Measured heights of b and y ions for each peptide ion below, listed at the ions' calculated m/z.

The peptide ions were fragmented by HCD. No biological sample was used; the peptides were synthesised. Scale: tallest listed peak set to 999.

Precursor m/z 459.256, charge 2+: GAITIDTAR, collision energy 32
129.07 ... 54 b2
175.12 ... 94 y1
242.15 ... 89 b3
246.16 ... 19 y2
288.16 ... 6 y5²⁺
338.68 ... 4 y6²⁺
343.20 ... 72 b4
347.20 ... 264 y3
462.23 ... 330 y4
575.31 ... 414 y5
676.36 ... 999 y6
789.45 ... 93 y7

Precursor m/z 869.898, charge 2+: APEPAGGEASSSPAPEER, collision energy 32
169.10 ... 239 b2
175.12 ... 75 y1
298.14 ... 164 b3
304.16 ... 104 y2
395.19 ... 61 b4
466.23 ... 52 b5
530.26 ... 184 y4
601.29 ... 35 y5
672.80 ... 136 y14²⁺
698.35 ... 293 y6
721.33 ... 999 y15²⁺
785.38 ... 124 y7
785.85 ... 75 y16²⁺
834.38 ... 77 y17²⁺
872.41 ... 196 y8
959.44 ... 245 y9
1030.48 ... 272 y10
1041.45 ... 38 b12
1159.52 ... 73 y11
1216.54 ... 136 y12
1273.57 ... 292 y13
1344.60 ... 226 y14
1441.66 ... 410 y15
1570.70 ... 122 y16

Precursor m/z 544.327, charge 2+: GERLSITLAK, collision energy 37
147.11 ... 820 y1
187.07 ... 54 b2
218.15 ... 753 y2
272.15 ... 7 b5²⁺
331.23 ... 142 y3
343.17 ... 115 b3
379.21 ... 130 b7²⁺
432.28 ... 75 y4
435.76 ... 23 b8²⁺
451.30 ... 37 y8²⁺
456.26 ... 35 b4
543.29 ... 167 b5
545.37 ... 15 y5
632.40 ... 53 y6
656.37 ... 343 b6
745.48 ... 38 y7
757.42 ... 999 b7
870.50 ... 618 b8
941.54 ... 368 b9

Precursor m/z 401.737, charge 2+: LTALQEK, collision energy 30
147.11 ... 206 y1
215.14 ... 261 b2
276.16 ... 180 y2
286.18 ... 47 b3
404.21 ... 217 y3
517.30 ... 303 y4
588.34 ... 999 y5
689.38 ... 929 y6

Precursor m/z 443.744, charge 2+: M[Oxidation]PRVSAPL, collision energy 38
132.10 ... 22 y1
229.15 ... 999 y2
245.10 ... 10 b2
250.64 ... 7 b4²⁺
294.15 ... 27 b5²⁺
300.19 ... 11 y3
329.67 ... 4 b6²⁺
401.20 ... 45 b3
500.26 ... 34 b4
587.30 ... 208 b5
642.39 ... 6 y6
658.33 ... 631 b6
739.45 ... 30 y7

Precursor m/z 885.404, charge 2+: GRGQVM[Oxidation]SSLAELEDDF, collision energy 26
166.09 ... 252 y1
214.13 ... 54 b2
281.11 ... 245 y2
396.14 ... 187 y3
399.21 ... 94 b4
410.19 ... 13 b8²⁺
466.73 ... 42 b9²⁺
498.28 ... 223 b5
502.25 ... 195 b10²⁺
525.18 ... 292 y4
566.77 ... 672 b11²⁺
623.32 ... 411 b12²⁺
638.27 ... 372 y5
645.31 ... 282 b6
687.84 ... 276 b13²⁺
732.35 ... 133 b7
745.35 ... 226 b14²⁺
767.31 ... 148 y6
802.86 ... 440 b15²⁺
819.38 ... 198 b8
838.35 ... 145 y7
932.46 ... 628 b9
951.43 ... 42 y8
1003.50 ... 739 b10
1038.46 ... 28 y9
1125.49 ... 27 y10
1132.54 ... 999 b11
1245.63 ... 529 b12
1272.53 ... 38 y11
1374.67 ... 222 b13
1489.70 ... 50 b14
1604.72 ... 17 b15

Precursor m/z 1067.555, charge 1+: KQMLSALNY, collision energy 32
257.16 ... 256 b2
388.20 ... 314 b3
501.29 ... 588 b4
588.32 ... 365 b5
659.35 ... 999 b6
772.44 ... 880 b7
886.48 ... 427 b8

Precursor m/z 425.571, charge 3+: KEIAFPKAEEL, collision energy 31
132.10 ... 999 y1
258.14 ... 295 b2
371.23 ... 257 b3
442.27 ... 839 b4
443.26 ... 165 b8²⁺
572.31 ... 74 b10²⁺
589.33 ... 734 b5
686.37 ... 427 y6
686.39 ... 427 b6

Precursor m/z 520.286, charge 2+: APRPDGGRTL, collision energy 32
233.15 ... 195 y2
325.20 ... 312 b3
404.21 ... 491 b8²⁺
454.74 ... 150 b9²⁺
503.29 ... 828 y5
537.28 ... 822 b5
715.37 ... 999 y7

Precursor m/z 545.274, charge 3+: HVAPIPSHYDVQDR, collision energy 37
175.12 ... 511 y1
203.12 ... 15 b4²⁺
237.13 ... 999 b2
308.17 ... 398 b3
405.22 ... 65 b4
418.20 ... 95 y3
420.23 ... 25 b8²⁺
466.71 ... 618 y7²⁺
510.23 ... 216 y8²⁺
517.27 ... 631 y4
518.31 ... 326 b5
558.76 ... 638 y9²⁺
608.81 ... 4 b11²⁺
632.30 ... 486 y5
663.83 ... 16 y11²⁺
699.34 ... 65 y12²⁺
702.39 ... 79 b7
795.36 ... 687 y6
839.45 ... 8 b8
932.42 ... 138 y7
1019.45 ... 166 y8
1116.51 ... 585 y9
1229.59 ... 47 y10
1326.64 ... 18 y11

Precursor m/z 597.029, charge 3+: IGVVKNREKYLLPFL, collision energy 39
132.10 ... 999 y1
171.11 ... 959 b2
270.18 ... 922 b3
279.17 ... 862 y2
369.25 ... 93 b4
376.22 ... 701 y3
489.31 ... 79 y4
512.82 ... 135 b9²⁺
594.35 ... 422 b10²⁺
650.89 ... 795 b11²⁺
707.43 ... 318 b12²⁺
767.49 ... 59 b7
896.53 ... 68 b8
1024.63 ... 69 b9
1187.69 ... 179 b10
1300.77 ... 225 b11

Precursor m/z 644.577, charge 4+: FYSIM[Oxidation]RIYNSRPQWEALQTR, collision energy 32
175.12 ... 93 y1
311.14 ... 92 b2
398.17 ... 22 b3
564.79 ... 13 y9²⁺
588.35 ... 44 y5
640.01 ... 44 y15³⁺
689.02 ... 62 y16³⁺
717.39 ... 50 y6
726.71 ... 80 y17³⁺
743.38 ... 72 y12²⁺
755.72 ... 999 y18³⁺
810.08 ... 266 y19³⁺
824.91 ... 57 y13²⁺
881.46 ... 32 y14²⁺
1128.58 ... 26 y9

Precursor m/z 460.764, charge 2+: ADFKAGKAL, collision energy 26
132.10 ... 116 y1
187.07 ... 178 b2
203.14 ... 174 y2
367.73 ... 999 y7²⁺
388.26 ... 80 y4
395.22 ... 200 b8²⁺
425.25 ... 272 y8²⁺
459.29 ... 417 y5
587.39 ... 247 y6
590.29 ... 75 b6
718.39 ... 142 b7
734.46 ... 225 y7
789.43 ... 72 b8

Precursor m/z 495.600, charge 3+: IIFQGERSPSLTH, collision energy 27
156.08 ... 146 y1
227.18 ... 135 b2
257.12 ... 49 y2
277.65 ... 5 y5²⁺
370.21 ... 7 y3
374.24 ... 4 b3
399.22 ... 9 y7²⁺
457.24 ... 4 y4
463.74 ... 4 y8²⁺
492.25 ... 93 y9²⁺
554.29 ... 12 y5
556.28 ... 95 y10²⁺
629.81 ... 999 y11²⁺
641.33 ... 5 y6
686.35 ... 231 y12²⁺
983.49 ... 23 y9
1115.58 ... 7 b10